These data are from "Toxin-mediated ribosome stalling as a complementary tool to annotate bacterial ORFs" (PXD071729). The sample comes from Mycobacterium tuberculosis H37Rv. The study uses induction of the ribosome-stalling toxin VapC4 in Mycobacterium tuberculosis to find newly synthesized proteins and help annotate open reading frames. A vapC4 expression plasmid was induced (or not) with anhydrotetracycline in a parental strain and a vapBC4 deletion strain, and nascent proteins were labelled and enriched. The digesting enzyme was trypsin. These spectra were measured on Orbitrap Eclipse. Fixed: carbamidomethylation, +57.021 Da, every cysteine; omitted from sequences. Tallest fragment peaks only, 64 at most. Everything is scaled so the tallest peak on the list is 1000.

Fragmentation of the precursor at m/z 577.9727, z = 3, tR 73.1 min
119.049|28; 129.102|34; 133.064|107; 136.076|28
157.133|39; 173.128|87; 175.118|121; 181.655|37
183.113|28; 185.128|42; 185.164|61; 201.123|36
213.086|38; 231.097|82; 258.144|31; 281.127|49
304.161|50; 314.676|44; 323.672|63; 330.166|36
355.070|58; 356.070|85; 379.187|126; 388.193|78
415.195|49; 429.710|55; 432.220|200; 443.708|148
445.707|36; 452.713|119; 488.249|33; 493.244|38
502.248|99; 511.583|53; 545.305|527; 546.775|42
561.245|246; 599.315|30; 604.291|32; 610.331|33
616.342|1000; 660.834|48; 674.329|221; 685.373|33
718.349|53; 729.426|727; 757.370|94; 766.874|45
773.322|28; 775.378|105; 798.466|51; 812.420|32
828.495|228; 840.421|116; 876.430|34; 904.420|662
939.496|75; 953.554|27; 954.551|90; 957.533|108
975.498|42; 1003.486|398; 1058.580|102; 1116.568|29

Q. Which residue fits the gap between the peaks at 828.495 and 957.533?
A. The difference is 129.038, which corresponds to glutamate (E), residue mass 129.043.

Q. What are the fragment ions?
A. int(IA-CO) 157.133 | y1+ 175.118 | int(IA) 185.128 | int(TE-H2O) 213.086 | int(TE) 231.097 | b4++ 281.127 | y2+ 304.161 | int(TEV) 330.166 | b6-H2O++ 379.187 | b6++ 388.193 | y3-NH3+ 415.195 | y3+ 432.220 | b7-H2O++ 443.708 | b7++ 452.713 | b8-H2O++ 493.244 | b8++ 502.248 | y4+ 545.305 | b4+ 561.245 | y5-NH3+ 599.315 | b5-CH4SO+ 610.331 | y5+ 616.342 | b5+ 674.329 | y6+ 729.426 | b6-H2O+ 757.370 | b6+ 775.378 | y7+ 828.495 | b7-CH4SO+ 840.421 | a7+ 876.430 | b7+ 904.420 | b8-CH4SO+ 939.496 | y8+ 957.533 | a8+ 975.498 | b8+ 1003.486 | y9+ 1058.580 | b9+ 1116.568

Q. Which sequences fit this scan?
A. M(ox)RQEITEVIALQER, probability 0.99

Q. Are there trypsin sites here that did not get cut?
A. The missed-cleavage count is 1, with no cut after R2.

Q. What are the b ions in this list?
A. b4, b5, b6, b7, b8 and b9.

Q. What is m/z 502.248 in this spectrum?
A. The signal at m/z 502.248 corresponds to b8++, namely the first 8 residues (MRQEITEV), charge 2+.